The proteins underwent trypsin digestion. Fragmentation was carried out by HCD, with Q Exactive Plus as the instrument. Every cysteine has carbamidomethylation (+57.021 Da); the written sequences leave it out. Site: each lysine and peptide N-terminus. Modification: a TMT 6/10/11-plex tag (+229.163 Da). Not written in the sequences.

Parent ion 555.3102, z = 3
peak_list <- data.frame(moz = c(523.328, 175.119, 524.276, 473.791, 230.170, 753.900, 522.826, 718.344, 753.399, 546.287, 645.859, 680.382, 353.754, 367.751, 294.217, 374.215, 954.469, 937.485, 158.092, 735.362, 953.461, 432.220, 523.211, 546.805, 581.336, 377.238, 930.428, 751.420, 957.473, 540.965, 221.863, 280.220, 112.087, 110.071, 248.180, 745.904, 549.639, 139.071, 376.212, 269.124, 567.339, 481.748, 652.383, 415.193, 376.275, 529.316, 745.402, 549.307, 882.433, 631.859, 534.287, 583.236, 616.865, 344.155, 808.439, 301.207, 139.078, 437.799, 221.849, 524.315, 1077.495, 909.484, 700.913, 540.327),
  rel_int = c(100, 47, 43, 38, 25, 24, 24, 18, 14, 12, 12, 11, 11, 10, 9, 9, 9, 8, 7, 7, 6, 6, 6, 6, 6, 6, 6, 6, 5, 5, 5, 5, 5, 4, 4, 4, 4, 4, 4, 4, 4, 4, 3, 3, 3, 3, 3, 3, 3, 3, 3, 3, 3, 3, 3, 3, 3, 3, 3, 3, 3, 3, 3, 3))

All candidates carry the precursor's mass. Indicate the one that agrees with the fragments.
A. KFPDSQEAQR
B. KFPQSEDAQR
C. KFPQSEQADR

(A)
Matched b and y ion counts: 11 for A, 8 for B and 7 for C.

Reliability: 99%
Matched peaks:
112.087 → Imm-R-NH3
158.092 → y1-NH3
175.119 → y1
230.170 → cleaved tag
294.217 → b1++
367.751 → b2++
374.215 → y3
473.791 → b4++
549.307 → precursor-H2O+++
549.639 → precursor-NH3+++
581.336 → b6++
645.859 → b7++
718.344 → y6
745.402 → b9++
745.904 → b9++ M+1
930.428 → y8
1077.495 → y9